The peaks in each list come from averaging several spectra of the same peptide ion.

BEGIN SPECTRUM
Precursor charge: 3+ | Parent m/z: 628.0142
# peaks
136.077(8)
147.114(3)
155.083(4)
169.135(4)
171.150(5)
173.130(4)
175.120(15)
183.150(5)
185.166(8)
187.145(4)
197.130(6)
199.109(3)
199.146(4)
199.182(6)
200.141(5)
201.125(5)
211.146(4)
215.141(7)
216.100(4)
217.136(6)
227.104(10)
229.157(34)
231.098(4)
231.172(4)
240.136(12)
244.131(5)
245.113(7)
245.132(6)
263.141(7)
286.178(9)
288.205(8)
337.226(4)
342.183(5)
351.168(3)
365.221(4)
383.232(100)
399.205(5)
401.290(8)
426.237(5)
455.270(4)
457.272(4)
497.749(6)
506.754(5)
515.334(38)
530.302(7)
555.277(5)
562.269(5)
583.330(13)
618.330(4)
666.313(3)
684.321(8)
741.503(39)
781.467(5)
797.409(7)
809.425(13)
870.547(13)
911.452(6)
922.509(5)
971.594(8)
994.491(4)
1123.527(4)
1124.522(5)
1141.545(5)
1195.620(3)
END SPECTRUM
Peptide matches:
1. E(-18.01)KSVEELNTELLNLLR (99%)
Modified residues: cyclisation to pyroglutamate on E1 | Elemental formula: C82H140N22O28 | Bond coverage: 12 of 15 | Protein match: Large ribosomal subunit protein uL29 (rpmC, P0A7M6) | Position in protein: 8-23
Peak annotations: 155.08: b3-H2O 2+, 175.12: y1, 240.14: b2, 288.21: y2, 399.21: b7 2+, 401.29: y3, 426.24: b4, 457.27: internal TELL, 497.75: b9-H2O 2+, 506.75: b9 2+, 515.33: y4, 555.28: b5, 562.27: b10-H2O 2+, 666.31: b6-H2O, 684.32: b6, 741.50: y6, 797.41: b7, 870.55: y7, 911.45: b8, 971.59: y8, 994.49: b9-H2O, 1123.53: b10-H2O, 1124.52: b10-NH3, 1141.55: b10

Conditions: Sampled organism(s): Escherichia coli. Fragmentation: HCD.